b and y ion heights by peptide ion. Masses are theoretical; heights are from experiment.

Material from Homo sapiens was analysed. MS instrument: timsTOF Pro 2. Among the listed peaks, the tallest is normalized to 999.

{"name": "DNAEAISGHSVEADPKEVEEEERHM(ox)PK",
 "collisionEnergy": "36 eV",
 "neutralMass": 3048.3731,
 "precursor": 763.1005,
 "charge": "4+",
 "mz": [301.11,430.16,614.28,714.82,827.40],
 "intensity": [666,466,490,628,999],
 "assignment": ["b3","b4","b6","y11²⁺","y13²⁺"]}

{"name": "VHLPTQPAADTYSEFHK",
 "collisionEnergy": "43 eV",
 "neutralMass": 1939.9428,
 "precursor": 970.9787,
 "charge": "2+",
 "mz": [350.22,560.28,676.38,1265.58,1704.82],
 "intensity": [917,575,999,739,657],
 "assignment": ["b3","y4","b6","y11","y15"]}

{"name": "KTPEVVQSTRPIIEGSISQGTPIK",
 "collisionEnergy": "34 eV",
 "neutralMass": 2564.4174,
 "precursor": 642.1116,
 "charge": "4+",
 "mz": [322.19,327.69,357.25,456.25,458.30,515.32,555.31,643.38,654.38,668.88,725.42,730.41,782.44,789.95,798.46,818.46,843.49,848.98,861.97,869.47,892.50,918.51,930.53,956.53,987.55,1006.06,1116.59,1449.84],
 "intensity": [219,370,529,205,275,736,408,633,300,205,363,429,470,126,77,645,480,228,999,228,235,270,224,263,210,345,75,149],
 "assignment": ["y6²⁺","b6²⁺","y3","b4","y4","y5","b5","y6","b6","b12²⁺","b13²⁺","y7","b7","b14²⁺","y15²⁺","b15²⁺","y8","y16²⁺","b16²⁺","b8","y17²⁺","b17²⁺","y9","y18²⁺","y10","y19²⁺","y11","b13"]}

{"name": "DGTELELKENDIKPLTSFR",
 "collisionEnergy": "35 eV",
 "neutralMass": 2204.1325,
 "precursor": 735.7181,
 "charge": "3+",
 "mz": [403.15,424.75,481.30,510.27,516.23,622.79,645.27,660.35,720.40,724.40,758.36,780.94,845.46,848.50,961.58,1015.49,1244.56,1357.65],
 "intensity": [306,470,313,167,298,453,369,500,999,255,349,318,366,150,332,456,141,170],
 "assignment": ["b4","y7²⁺","y8²⁺","y4","b5","b11²⁺","b6","y11²⁺","y6","y12²⁺","b7","y13²⁺","y14²⁺","y7","y8","b9","b11","b12"]}

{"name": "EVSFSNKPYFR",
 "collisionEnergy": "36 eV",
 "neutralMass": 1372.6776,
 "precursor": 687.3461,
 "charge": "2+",
 "mz": [229.12,316.15,485.25,582.30,710.40,824.44,911.47,1058.54,1145.57],
 "intensity": [509,393,83,999,237,232,191,232,390],
 "assignment": ["b2","b3","y3","y4","y5","y6","y7","y8","y9"]}

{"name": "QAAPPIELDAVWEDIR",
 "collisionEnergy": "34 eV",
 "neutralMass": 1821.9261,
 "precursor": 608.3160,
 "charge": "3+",
 "mz": [288.20,368.19,403.23,465.25,532.27,578.33,707.37,718.35,776.90,817.42,820.46,888.46,935.48,1003.48,1105.59],
 "intensity": [622,257,642,341,859,353,293,626,654,602,999,265,433,405,493],
 "assignment": ["y2","b4","y3","b5","y4","b6","b7","y5","y13²⁺","y6","b8","y7","b9","y8","b11"]}

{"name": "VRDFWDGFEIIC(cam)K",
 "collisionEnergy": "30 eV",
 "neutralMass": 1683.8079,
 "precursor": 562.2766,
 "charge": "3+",
 "mz": [256.18,307.14,352.68,371.20,420.23,518.27,533.31,662.35,704.35,819.38,866.44,876.40,981.47,1023.47],
 "intensity": [142,453,516,294,443,430,556,999,298,536,347,298,284,384],
 "assignment": ["b2","y2","b5²⁺","b3","y3","b4","y4","y5","b5","b6","y7","b7","y8","b8"]}

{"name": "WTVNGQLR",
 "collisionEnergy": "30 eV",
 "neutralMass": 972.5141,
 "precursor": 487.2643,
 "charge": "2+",
 "mz": [473.28,501.25,558.27,587.33,686.39,787.44,799.41],
 "intensity": [282,513,510,562,914,999,164],
 "assignment": ["y4","b4","b5","y5","y6","y7","b7"]}

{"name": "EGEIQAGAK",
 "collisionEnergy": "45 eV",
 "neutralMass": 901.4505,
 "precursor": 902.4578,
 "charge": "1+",
 "mz": [218.15,316.11,346.21,429.20,474.27,557.26,587.35,628.29,685.32,756.35],
 "intensity": [832,800,951,466,744,438,999,756,175,597],
 "assignment": ["y2","b3","y4","b4","y5","b5","y6","b6","b7","b8"]}

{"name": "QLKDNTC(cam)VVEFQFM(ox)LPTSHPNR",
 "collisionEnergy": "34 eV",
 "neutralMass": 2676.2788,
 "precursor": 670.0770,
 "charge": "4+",
 "mz": [370.24,386.21,404.71,430.70,461.25,480.23,485.27,523.27,529.77,534.77,594.29,599.31,608.30,610.31,672.33,700.36,711.35,745.86,808.41,810.39,859.92,860.39,921.49,959.46,1058.53,1068.53,1215.59],
 "intensity": [281,563,646,455,453,668,260,199,373,505,549,221,406,395,472,116,317,494,999,601,420,323,290,262,367,201,350],
 "assignment": ["b3","y3","y7²⁺","b7²⁺","y8²⁺","b8²⁺","b4","y4","b9²⁺","y9²⁺","b10²⁺","b5","y10²⁺","y5","y11²⁺","b6","y6","y12²⁺","y7","y13²⁺","y14²⁺","b7","y8","b8","b9","y9","y10"]}

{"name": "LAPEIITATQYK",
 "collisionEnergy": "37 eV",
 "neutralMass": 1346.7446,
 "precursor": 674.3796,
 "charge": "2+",
 "mz": [310.18,411.22,438.23,524.31,539.28,610.32,711.37,824.45,937.54,1066.58,1163.63,1234.67],
 "intensity": [500,430,511,546,418,480,790,999,655,383,260,283],
 "assignment": ["y2","b4","y3","b5","y4","y5","y6","y7","y8","y9","y10","y11"]}

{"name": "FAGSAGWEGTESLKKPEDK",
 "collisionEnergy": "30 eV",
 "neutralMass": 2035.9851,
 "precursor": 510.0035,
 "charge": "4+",
 "mz": [262.14,472.77,488.24,491.22,537.30,587.82,616.33,677.30,680.85,711.34,744.43,857.51,881.44,944.54],
 "intensity": [323,794,461,518,649,541,430,474,999,424,461,394,430,202],
 "assignment": ["y2","y8²⁺","y4","b6","y9²⁺","y10²⁺","y5","b7","y12²⁺","b14²⁺","y6","y7","y16²⁺","y8"]}

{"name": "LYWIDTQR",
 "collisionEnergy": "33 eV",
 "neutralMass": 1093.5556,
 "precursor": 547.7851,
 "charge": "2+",
 "mz": [404.23,519.25,632.34,818.42,981.48],
 "intensity": [354,419,801,999,670],
 "assignment": ["y3","y4","y5","y6","y7"]}

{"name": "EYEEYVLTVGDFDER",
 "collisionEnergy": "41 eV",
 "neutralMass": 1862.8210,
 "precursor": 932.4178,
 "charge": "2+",
 "mz": [293.11,304.16,419.19,422.16,551.20,566.26,681.28,714.26,738.31,813.33,837.37,926.41,938.42,1027.46,1051.51,1150.57,1183.55,1313.64],
 "intensity": [486,467,441,722,547,399,254,406,999,463,919,520,543,365,517,300,198,323],
 "assignment": ["b2","y2","y3","b3","b4","y4","y5","b5","y6","b6","y7","b7","y8","b8","y9","y10","b10","y11"]}